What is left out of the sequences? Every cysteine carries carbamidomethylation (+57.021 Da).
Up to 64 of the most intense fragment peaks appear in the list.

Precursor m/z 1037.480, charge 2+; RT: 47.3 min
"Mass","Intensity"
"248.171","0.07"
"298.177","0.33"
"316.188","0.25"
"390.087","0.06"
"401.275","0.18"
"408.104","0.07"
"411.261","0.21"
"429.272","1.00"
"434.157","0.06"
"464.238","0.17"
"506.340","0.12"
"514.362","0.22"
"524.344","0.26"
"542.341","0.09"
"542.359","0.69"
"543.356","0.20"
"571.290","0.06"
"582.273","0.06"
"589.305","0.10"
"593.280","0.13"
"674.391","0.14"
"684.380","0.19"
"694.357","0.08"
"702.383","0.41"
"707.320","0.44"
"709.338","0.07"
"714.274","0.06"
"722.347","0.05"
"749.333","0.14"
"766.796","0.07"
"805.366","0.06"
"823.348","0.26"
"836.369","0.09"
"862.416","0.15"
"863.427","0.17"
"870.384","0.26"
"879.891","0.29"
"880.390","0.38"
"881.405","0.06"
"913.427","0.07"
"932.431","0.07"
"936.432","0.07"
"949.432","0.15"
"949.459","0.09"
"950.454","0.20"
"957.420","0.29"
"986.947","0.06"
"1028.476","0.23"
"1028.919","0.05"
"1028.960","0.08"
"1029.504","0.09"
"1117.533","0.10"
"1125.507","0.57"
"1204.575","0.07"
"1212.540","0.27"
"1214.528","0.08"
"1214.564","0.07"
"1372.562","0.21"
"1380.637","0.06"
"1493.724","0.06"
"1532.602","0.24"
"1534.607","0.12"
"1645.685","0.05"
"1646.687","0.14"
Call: TTIIICCSPASYNESETK (moderate, 65%) or TTIILCCSPASYNESETK (very weak, 35%)
I/L variants: identical fragment masses.
Precursor neutral mass: 2072.945 Da
Peak assignments (top candidate): b3-18 298.177 | b3 316.188 | a4 401.275 | CCS internal 408.104 | b4-18 411.261 | b4 429.272 | y4 464.238 | a5 514.362 | b5-18 524.344 | b5 542.359 | y5 593.280 | a6 674.391 | b6-18 684.380 | b6 702.383 | y6 707.320 | y13^2 766.796 | y14^2 823.348 | b7 862.416 | y7 870.384 | y15^2 879.891 | y15^2+i 880.390 | y16^2 936.432 | b8 949.459 | y8 957.420 | y17^2 986.947 | precursor-18^2 1028.476 | precursor-17^2 1028.960 | b10 1117.533 | y10 1125.507 | b11 1204.575 | y11 1212.540 | y12 1372.562 | y13 1532.602 | y14 1645.685

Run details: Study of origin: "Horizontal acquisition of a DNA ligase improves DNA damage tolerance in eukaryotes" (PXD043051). The sample analysed here came from Adineta vaga. Sample details: material: whole animal soluble protein extract. Enzyme used for proteolysis: trypsin. Instrument of acquisition: timsTOF Pro.